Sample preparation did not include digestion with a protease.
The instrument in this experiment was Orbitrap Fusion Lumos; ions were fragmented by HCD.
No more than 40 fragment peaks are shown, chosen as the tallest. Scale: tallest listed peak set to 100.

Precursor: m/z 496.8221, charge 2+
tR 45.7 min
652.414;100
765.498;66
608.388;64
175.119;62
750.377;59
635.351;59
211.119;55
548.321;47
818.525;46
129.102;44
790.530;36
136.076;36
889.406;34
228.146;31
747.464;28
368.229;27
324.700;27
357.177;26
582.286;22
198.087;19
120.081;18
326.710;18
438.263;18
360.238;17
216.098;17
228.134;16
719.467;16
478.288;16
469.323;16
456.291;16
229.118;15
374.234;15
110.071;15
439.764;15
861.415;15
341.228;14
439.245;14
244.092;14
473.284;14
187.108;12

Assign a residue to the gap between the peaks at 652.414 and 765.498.
They sit 113.084 apart, and that matches leucine or isoleucine (L/I) (residue mass 113.084).

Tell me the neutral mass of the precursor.
With 1.00728 as the proton mass, (m/z − 1.00728) × 2 = 991.630 Da.

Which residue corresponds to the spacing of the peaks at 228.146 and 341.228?
The two peaks differ by 113.082; this matches leucine or isoleucine (L/I), residue mass 113.084.

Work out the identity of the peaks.
175.12,y1+ +R
456.29,y4+ +APL
652.41,y6+ +PV
326.71,y6++
765.50,y7+ +L
228.15,b2+ +AR
341.23,b3+ +L
608.39,b6+ +PVA
818.53,b8+ +PL
368.23,y3-NH3+
211.12,b2-NH3+
790.53,a8+

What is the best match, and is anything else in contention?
{"ARLPVAPLR": "99%"}

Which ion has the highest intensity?
m/z 652.414 is assigned as y6+, that is, the last 6 residues (PVAPLR), charge 1+.

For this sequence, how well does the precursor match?
Error +0.6 ppm vs. calculated m/z 496.8218.

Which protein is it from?
Complement C1s subcomponent (C1S, P09871), residues 585 to 593.

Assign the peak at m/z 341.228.
The peak at m/z 341.228 is assigned to b3+, which represents the first 3 residues (ARL), charge 1+.